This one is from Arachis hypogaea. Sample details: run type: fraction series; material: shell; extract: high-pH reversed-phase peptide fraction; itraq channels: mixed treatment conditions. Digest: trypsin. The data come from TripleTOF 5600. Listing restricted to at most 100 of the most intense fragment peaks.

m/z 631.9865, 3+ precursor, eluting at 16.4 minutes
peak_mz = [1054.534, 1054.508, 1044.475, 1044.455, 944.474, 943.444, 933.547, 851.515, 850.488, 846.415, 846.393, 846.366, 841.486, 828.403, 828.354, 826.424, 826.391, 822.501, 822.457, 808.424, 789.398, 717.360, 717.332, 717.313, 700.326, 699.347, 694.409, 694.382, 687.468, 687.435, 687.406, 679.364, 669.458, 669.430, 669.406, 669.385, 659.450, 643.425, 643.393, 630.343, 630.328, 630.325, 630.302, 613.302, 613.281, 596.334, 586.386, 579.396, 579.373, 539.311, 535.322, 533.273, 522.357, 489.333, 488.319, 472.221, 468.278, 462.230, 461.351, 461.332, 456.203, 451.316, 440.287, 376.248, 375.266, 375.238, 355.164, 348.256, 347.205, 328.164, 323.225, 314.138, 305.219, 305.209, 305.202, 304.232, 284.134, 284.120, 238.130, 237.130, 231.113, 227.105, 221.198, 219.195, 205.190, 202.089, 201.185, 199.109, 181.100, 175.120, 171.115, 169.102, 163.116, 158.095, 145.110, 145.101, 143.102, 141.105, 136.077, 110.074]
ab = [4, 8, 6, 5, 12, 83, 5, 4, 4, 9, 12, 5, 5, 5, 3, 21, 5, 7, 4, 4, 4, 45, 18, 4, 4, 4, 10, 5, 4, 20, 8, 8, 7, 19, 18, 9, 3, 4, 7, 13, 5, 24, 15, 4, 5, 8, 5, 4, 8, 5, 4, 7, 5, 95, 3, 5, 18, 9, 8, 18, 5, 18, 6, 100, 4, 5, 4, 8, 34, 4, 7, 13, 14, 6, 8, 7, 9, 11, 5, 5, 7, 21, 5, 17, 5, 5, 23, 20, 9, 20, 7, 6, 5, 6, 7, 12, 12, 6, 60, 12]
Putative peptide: (itraq8)-ALPTYTPESPADATR
Conf.: 99%
Modifications: an iTRAQ 8-plex tag on the N-terminus
Molecular formula: C76[13C]7H132N21[15N]O28
Theoretical neutral mass: 1892.9787 Da
Intensity explained: 51%
Bond coverage: 13 of 14
Order not fixed by the main ion series: A13-T14
Peaks accounted for:
175.120,y1
347.205,y3
462.230,y4
533.273,y5
630.325,y6
717.360,y7
846.393,y8
943.444,y9
472.221,y9(2+)
1044.475,y10
376.248,b1
489.333,b2
586.386,b3
687.435,b4
850.488,b5
158.095,y1-NH3
613.302,y6-NH3
699.347,y7-H2O
700.326,y7-NH3
669.430,b4-H2O
933.547,b6-H2O
348.256,a1
461.332,a2
822.501,a5
199.109,int(PT)
136.077,imm. Y